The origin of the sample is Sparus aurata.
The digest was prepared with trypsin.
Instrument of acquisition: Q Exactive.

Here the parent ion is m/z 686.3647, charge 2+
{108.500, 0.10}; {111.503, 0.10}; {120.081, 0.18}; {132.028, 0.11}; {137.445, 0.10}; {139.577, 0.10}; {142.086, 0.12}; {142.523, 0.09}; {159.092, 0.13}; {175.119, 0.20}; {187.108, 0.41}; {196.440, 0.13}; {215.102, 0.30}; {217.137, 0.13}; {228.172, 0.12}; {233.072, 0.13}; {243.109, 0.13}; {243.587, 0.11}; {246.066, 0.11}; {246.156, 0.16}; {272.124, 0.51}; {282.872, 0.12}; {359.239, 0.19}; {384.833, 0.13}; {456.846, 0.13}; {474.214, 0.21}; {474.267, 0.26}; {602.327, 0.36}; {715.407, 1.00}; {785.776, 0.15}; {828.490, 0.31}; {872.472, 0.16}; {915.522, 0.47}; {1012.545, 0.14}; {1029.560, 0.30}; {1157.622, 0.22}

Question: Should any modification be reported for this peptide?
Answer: No, there is none to report.

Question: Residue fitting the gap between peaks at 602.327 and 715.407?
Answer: Peak-to-peak difference 113.080; matches leucine or isoleucine (L/I), residue mass 113.084.

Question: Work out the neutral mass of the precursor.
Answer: Mass (neutral) 1370.715 Da, computed as (m/z − 1.00728) × 2.

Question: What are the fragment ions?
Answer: 175.119 is y1 +R | 246.156 is y2 +A | 359.239 is y3 +I | 474.267 is y4 +D | 602.327 is y5 +Q | 715.407 is y6 +L | 828.490 is y7 +I | 915.522 is y8 +S | 1029.560 is y9 +N | 1157.622 is y11 +GA | 215.102 is b2 +DV | 272.124 is b3 +G | 1012.545 is y9-17 | 187.108 is a2 | 243.109 is internal-GAN

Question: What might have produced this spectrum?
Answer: DVGANSILQDIAR (99%)

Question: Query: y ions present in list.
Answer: y1, y2, y3, y4, y5, y6, y7, y8, y9 and y11.

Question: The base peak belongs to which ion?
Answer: m/z 715.407 is assigned as y6, that is, the last 6 residues (LQDIAR), charge 1+.

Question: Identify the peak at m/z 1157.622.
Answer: The annotation at m/z 1157.622 is y11, which stands for the last 11 residues (GANSILQDIAR), charge 1+.

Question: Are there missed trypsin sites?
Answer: There are none.